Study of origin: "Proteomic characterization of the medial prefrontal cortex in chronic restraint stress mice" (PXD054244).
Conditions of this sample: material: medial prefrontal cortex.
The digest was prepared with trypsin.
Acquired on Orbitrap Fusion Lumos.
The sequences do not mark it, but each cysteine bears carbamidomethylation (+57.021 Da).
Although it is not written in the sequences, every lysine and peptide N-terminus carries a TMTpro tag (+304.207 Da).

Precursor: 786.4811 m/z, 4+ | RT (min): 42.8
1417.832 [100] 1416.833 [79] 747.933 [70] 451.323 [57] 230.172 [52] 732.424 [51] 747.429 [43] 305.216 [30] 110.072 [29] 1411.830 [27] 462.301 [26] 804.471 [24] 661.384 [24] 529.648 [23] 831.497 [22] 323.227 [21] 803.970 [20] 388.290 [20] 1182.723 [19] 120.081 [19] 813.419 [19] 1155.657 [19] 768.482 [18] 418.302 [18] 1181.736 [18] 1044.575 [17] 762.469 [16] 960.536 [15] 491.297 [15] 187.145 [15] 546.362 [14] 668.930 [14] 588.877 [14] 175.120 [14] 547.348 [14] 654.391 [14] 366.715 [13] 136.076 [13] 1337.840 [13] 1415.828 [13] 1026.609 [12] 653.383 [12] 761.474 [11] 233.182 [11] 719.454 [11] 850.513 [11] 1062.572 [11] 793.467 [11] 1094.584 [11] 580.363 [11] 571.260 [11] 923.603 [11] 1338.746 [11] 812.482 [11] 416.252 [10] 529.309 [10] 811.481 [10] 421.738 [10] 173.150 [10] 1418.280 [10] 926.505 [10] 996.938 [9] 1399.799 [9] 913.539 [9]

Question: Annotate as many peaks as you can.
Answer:
451.323	y1+
668.930	y6++
719.454	y7++
491.297	b1+
923.603	b2+
462.301	b2++
588.877	b5++
654.391	b6++
747.429	b8++
803.970	b9++
580.363	b5-NH3++
305.216	whole tag
747.933	b8++ isotope
804.471	b9++ isotope

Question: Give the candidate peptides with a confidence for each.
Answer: WKPVGMADLVTPEQVKK (secure, 99%)

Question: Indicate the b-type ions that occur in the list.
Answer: b1, b2, b5, b6, b8 and b9.

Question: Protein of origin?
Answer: Auxilin (Dnajc6, Q80TZ3), residues 876 to 892.

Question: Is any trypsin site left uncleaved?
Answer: 1 in total, after K16.